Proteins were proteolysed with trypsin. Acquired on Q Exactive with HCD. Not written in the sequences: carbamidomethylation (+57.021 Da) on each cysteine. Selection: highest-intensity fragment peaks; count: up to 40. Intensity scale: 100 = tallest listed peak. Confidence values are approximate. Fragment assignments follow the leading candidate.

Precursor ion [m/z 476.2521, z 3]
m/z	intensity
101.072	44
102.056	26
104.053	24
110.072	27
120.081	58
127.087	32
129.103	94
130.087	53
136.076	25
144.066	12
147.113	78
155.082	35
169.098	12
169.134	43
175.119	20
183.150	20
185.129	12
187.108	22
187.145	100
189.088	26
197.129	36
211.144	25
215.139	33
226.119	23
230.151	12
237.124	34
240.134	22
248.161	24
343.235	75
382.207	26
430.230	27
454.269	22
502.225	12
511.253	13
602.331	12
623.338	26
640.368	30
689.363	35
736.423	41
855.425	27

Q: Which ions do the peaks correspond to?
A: 147.11 [y1 +K] | 343.24 [y3 +PV] | 602.33 [y5 +MQ] | 689.36 [y6 +S] | 155.08 [b2 +GP] | 226.12 [b3 +A] | 382.21 [b5 +GV] | 511.25 [b6 +E] | 129.10 [y1-H2O] | 130.09 [y1-NH3] | 454.27 [y4-NH3] | 127.09 [a2] | 101.07 [immonium Q] | 102.06 [immonium E] | 104.05 [immonium M]

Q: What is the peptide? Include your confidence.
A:
1. GPAGVELNSMQPVK - 99%

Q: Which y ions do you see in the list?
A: y1, y3, y5 and y6.

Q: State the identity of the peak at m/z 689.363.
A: Peak at m/z 689.363, assigned y6: the last 6 residues (SMQPVK), charge 1+.